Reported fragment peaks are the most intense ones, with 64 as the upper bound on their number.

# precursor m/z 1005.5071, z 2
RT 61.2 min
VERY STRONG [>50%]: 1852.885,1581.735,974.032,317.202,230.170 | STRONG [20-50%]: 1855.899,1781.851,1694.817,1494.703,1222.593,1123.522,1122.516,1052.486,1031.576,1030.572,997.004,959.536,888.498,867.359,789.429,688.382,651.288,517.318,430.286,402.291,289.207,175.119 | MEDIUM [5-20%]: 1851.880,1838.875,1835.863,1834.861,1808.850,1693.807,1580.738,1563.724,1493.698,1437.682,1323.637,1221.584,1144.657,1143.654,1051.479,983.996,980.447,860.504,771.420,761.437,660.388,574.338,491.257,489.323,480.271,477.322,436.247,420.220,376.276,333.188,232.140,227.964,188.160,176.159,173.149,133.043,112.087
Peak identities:
mz,ion
175.119,y1 +R
232.140,y2 +G
333.188,y3 +T
420.220,y4 +S
491.257,y5 +A
651.288,y6 +C(+57.02)
867.359,y8 +SE
980.447,y9 +L
1051.479,y10 +A
1122.516,y11 +A
1221.584,y12 +V
1493.698,y15 +GNT
1580.738,y16 +S
1693.807,y17 +L
317.202,b1 +(+229.16)-S
430.286,b2 +L
517.318,b3 +S
574.338,b4 +G
688.382,b5 +N
789.429,b6 +T
888.498,b7 +V
959.536,b8 +A
1030.572,b9 +A
1143.654,b10 +L
771.420,b6-H2O
289.207,a1
402.291,a2
489.323,a3
660.388,a5
761.437,a6
860.504,a7
997.004,precursor-NH3++
112.087,Imm-R-NH3
133.043,Imm-C(cam)
230.170,intact tag
1031.576,b9 13C
1144.657,b10 13C
Proposed sequence: (+229.16)-SLSGNTVAALSEC(+57.02)ASTGR (prob. 99%)
Mods: a TMT 6/10/11-plex tag on the N-terminus and carbamidomethylation on C13
Elemental formula: C78[13C]4H141N24[15N]O31S
Precursor mass error: -2.7 ppm
Explained intensity: 59%
Bond coverage: 16 of 17
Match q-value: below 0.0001
Precursor neutral mass: 2009.000 Da
Stretches of unproven order: S11-E12

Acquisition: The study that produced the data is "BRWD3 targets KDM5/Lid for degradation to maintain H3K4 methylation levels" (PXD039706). Sample: Drosophila melanogaster. Sample conditions: material: embryos; time: 18-24 h after egg laying; extract: anti-HA immunoprecipitation; mixed conditions: BRWD3-HA IP and Oregon-R control IP, 3 replicates each. The peptides result from digestion with trypsin. The instrument in this experiment was Orbitrap Fusion; ions were fragmented by HCD.